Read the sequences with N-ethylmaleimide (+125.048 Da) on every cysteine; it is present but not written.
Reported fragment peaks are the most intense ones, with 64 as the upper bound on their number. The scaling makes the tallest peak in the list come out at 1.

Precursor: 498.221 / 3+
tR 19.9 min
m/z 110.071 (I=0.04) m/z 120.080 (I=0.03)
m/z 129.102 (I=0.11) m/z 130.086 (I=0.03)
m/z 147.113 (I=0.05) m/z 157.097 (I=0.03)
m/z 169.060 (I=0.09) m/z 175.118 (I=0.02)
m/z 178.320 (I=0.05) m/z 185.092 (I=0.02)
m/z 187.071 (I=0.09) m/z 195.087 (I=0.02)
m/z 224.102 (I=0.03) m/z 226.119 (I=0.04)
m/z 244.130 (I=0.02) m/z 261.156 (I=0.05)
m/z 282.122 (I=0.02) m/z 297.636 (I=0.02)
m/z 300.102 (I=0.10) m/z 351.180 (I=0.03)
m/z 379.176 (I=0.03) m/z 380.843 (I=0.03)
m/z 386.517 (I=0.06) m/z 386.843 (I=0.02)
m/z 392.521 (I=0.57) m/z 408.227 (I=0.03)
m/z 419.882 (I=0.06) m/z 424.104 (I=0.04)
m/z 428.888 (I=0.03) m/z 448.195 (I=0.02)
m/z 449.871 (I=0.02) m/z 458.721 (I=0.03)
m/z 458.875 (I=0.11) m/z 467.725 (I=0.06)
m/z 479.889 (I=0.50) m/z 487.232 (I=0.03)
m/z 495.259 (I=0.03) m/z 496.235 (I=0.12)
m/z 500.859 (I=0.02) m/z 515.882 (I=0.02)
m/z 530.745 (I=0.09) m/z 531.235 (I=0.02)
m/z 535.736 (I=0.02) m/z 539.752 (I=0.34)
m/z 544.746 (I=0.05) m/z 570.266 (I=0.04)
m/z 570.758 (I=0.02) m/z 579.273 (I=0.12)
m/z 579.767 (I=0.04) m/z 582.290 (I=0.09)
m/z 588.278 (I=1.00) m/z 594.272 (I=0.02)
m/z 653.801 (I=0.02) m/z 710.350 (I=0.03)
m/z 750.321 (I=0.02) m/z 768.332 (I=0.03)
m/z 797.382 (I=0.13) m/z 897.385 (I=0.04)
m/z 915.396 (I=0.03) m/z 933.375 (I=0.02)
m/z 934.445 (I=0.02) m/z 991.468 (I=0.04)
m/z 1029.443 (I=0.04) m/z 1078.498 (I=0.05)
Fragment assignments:
| m/z | ion |
|---|---|
| 147.113 | y1 |
| 261.156 | y2 |
| 408.227 | y3 |
| 495.259 | y4 |
| 582.290 | y5 |
| 710.350 | y6 |
| 797.382 | y7 |
| 934.445 | y8 |
| 467.725 | y8^2 |
| 991.468 | y9 |
| 496.235 | y9^2 |
| 1078.498 | y10 |
| 539.752 | y10^2 |
| 588.278 | y11^2 |
| 392.521 | y11^3 |
| 653.801 | y12^2 |
| 187.071 | b2 |
| 129.102 | y1-H2O |
| 130.086 | y1-NH3 |
| 244.130 | y2-NH3 |
| 458.721 | y8-H2O^2 |
| 487.232 | y9-H2O^2 |
| 530.745 | y10-H2O^2 |
| 531.235 | y10-NH3^2 |
| 579.273 | y11-H2O^2 |
| 579.767 | y11-NH3^2 |
| 169.060 | b2-H2O |
| 300.102 | b3-H2O |
| 157.097 | internal PS-CO |
| 185.092 | internal PS |
| 195.087 | internal GH |
| 282.122 | internal SGH |
| 379.176 | internal PSGH |
| 110.071 | immonium H |
| 120.080 | immonium F |
Sequence: EGMPSGHSQSSFNK (prob. 99%)
Mods: none
Elemental formula: C61H93N19O23S
Monoisotopic mass: 1491.6412 Da
Bonds covered: 12 of 13
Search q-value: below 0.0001
Peptide ends: one end was not made by the enzyme

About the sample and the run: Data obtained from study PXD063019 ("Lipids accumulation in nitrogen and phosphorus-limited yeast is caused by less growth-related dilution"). Species in the dataset: Yarrowia lipolytica and Rhodotorula toruloides. Conditions of this sample: strain: IFO0880; material: cells; method: label-free data-dependent acquisition, Orbitrap Fusion Lumos. Digestion was done with trypsin. Fragmentation type: HCD.